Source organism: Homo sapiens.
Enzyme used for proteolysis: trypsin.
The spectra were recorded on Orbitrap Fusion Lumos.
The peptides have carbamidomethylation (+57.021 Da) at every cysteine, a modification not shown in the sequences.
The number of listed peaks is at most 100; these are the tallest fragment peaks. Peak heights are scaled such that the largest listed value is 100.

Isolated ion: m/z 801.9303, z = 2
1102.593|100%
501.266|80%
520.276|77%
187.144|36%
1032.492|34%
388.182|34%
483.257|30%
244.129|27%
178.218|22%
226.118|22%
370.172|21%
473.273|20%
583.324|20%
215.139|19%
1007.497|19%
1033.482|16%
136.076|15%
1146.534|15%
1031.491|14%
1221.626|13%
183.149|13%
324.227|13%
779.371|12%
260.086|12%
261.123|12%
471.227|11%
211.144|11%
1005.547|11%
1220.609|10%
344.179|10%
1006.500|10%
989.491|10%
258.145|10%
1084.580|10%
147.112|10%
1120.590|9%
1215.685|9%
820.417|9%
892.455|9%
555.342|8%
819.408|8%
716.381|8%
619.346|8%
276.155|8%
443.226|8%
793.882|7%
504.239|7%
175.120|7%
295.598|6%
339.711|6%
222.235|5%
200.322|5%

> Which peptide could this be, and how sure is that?
SGDKIPLLCVPFEK
Probability: 99%

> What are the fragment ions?
147.112 y1, 183.149 int. IP-CO, 211.144 int. IP, 244.129 int. DK, 258.145 y2-H2O, 260.086 b3, 276.155 y2, 324.227 int. IPL, 370.172 b4-H2O, 388.182 b4, 473.273 a5, 483.257 b5-H2O, 501.266 b5, 520.276 y4, 583.324 int. PLLCV, 619.346 y5, 779.371 y6, 892.455 y7, 1005.547 y8, 1084.580 y9-H2O, 1102.593 y9, 1215.685 y10

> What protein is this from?
Trafficking protein particle complex subunit 9 (TRAPPC9, Q96Q05), residues 171 to 184.

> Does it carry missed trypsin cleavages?
Yes; the enzyme missed 1, after K4.

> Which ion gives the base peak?
The peak at m/z 1102.593 comes from y9, that is, the last 9 residues (PLLCVPFEK), charge 1+.

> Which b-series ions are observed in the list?
b3, b4 and b5.